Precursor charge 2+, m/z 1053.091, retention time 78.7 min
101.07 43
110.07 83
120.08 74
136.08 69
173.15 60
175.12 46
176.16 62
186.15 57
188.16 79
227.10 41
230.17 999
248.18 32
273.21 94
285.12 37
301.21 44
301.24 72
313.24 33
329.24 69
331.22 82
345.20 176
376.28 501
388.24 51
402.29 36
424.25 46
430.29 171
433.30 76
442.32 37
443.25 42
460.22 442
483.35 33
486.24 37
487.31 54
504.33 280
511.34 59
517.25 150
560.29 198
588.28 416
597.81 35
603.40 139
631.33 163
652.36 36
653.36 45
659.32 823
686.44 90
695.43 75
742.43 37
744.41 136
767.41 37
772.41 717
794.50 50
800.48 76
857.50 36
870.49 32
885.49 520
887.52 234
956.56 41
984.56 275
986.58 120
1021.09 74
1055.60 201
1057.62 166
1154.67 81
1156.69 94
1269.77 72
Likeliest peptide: (tmt)-DDGAAILVAVSNM(ox)VQK(tmt)
Confidence in the match: secure, 99%
From protein: NADH-ubiquinone oxidoreductase 75 kDa subunit, mitochondrial (Ndufs1, Q91VD9); Location: 484-499; Neutral mass: 2104.167 Da; Residues whose order the peaks leave open: S11-M13
Fragment matches: 101.07 [immonium Q], 230.17 [cleaved tag], 345.20 [b1], 376.28 [y1], 460.22 [b2], 487.31 [y2-NH3], 504.33 [y2], 517.25 [b3], 560.29 [a4], 588.28 [b4], 603.40 [y3], 631.33 [a5], 659.32 [b5], 686.44 [y4-CH4SO], 744.41 [a6], 772.41 [b6], 800.48 [y5-CH4SO], 885.49 [b7], 887.52 [y6-CH4SO], 956.56 [a8], 984.56 [b8], 986.58 [y7-CH4SO], 1021.09 [parent-CH4SO 2+], 1055.60 [b9], 1057.62 [y8-CH4SO], 1154.67 [b10], 1156.69 [y9-CH4SO], 1269.77 [y10-CH4SO]

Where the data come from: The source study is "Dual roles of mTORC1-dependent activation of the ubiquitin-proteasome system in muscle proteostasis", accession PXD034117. The analysed material came from Mus musculus. Proteomics of mouse muscle with chronic mTORC1 stimulation through muscle-specific Tsc1 deletion, with or without PKB/Akt stimulation, compared with controls. The study tests how mTORC1 drives ubiquitin-proteasome system stimulation and muscle atrophy. Sample details: material: skeletal muscle. Proteins were digested with trypsin. Analysis was carried out on Q Exactive HF.